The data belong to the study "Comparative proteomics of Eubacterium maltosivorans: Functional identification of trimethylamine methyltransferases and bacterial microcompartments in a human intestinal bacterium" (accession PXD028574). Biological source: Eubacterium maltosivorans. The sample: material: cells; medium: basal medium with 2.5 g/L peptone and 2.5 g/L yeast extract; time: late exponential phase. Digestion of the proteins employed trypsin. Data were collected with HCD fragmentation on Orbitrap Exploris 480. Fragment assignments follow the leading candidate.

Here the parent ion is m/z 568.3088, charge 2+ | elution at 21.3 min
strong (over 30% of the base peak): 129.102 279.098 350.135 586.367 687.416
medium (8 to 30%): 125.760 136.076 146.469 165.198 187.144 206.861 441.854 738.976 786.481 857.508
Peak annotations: y6 at 586.37, y7 at 687.42, y8 at 786.48, b2 at 279.10, b3 at 350.14, Y immonium at 136.08
Peptide: YDAVTGVAALR (prob. 90%)
Modified residues: none | Elemental formula: C50H82N14O16 | Calculated mass: 1134.6033 Da | Cleavages seen: 4 of 10 | Organism: Eubacterium maltosivorans | Measured neutral mass: 1134.603 Da | Order not fixed by the main ion series: Y1-D2, G6-R11